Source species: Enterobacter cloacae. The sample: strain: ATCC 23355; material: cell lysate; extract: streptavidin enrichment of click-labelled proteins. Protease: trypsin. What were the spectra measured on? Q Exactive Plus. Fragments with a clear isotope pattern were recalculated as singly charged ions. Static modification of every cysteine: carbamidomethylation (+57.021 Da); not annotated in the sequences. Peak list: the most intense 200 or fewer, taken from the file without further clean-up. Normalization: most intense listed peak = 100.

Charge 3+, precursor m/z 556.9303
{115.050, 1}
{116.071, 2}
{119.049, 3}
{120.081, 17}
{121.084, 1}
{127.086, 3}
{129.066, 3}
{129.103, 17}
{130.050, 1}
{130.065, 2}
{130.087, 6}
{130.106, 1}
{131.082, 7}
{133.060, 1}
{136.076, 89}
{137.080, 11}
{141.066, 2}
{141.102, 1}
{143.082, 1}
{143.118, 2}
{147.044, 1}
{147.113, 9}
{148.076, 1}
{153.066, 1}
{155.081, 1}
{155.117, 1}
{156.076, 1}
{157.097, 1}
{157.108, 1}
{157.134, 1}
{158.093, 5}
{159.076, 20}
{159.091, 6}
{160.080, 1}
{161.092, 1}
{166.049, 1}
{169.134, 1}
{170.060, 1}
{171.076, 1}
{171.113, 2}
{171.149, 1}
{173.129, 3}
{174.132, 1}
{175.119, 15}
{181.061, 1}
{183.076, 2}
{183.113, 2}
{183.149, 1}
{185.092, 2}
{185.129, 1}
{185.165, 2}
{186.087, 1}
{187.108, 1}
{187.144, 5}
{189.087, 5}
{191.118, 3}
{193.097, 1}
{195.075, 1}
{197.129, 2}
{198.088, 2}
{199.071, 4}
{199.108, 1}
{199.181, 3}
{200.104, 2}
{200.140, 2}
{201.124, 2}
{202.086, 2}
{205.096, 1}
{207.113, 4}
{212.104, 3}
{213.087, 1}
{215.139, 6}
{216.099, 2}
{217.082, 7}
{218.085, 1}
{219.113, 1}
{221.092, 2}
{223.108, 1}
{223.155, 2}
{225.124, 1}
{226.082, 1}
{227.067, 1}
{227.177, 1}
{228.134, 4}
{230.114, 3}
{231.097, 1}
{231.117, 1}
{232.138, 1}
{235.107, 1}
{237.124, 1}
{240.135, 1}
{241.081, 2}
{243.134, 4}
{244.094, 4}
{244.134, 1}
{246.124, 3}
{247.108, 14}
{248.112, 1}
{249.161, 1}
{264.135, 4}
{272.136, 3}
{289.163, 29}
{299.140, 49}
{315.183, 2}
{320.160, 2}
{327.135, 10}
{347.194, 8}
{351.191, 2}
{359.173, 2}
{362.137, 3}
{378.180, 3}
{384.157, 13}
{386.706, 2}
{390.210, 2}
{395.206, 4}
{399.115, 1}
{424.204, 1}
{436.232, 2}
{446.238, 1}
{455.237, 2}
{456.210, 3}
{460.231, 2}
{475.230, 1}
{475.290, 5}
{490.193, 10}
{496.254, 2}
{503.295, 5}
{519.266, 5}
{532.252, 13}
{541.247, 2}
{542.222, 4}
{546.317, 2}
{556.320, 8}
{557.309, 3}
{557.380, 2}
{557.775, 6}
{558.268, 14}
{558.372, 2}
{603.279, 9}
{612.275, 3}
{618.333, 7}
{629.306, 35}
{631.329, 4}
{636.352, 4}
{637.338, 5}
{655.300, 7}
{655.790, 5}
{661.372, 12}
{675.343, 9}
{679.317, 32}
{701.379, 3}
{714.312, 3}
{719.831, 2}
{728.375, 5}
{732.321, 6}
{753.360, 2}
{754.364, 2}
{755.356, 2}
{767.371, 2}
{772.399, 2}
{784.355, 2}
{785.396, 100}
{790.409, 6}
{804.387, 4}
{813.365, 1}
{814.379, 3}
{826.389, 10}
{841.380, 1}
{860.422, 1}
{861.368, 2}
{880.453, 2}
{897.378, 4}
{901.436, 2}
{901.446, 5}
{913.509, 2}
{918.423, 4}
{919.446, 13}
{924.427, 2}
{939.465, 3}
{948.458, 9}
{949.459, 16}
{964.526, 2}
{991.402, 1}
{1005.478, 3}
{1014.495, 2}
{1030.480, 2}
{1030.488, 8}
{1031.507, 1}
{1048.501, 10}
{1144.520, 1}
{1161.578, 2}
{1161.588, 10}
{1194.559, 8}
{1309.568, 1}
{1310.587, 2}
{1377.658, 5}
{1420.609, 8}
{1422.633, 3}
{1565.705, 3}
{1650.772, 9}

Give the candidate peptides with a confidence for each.
QYSELEEEWKAEK (almost certain, 99%)

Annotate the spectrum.
* 136.076 = Imm-Y
* 129.103 = y1-H2O+
* 919.446 = y7+
* 661.372 = y5+
* 137.080 = Imm-Y iso1
* 1048.501 = y8+
* 1161.588 = y9+
* 490.193 = b4-H2O+
* 603.279 = b5-H2O+
* 147.113 = y1+
* 1030.488 = y8-H2O+
* 347.194 = y3+
* 130.087 = y1-NH3+
* 159.091 = Imm-W
* 790.409 = y6+
* 732.321 = b6-H2O+
* 901.446 = y7-H2O+
* 1377.658 = y11+
* 475.290 = y4+
* 264.135 = a2+
* 362.137 = b3-NH3+
* 460.231 = y7++
* 772.399 = y6-H2O+
* 861.368 = b7-H2O+
* 386.706 = y6-H2O++
* 991.402 = b8-NH3+

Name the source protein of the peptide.
Chaperone protein ClpB (clpB, A0A7H8UE04), residues 454 to 466.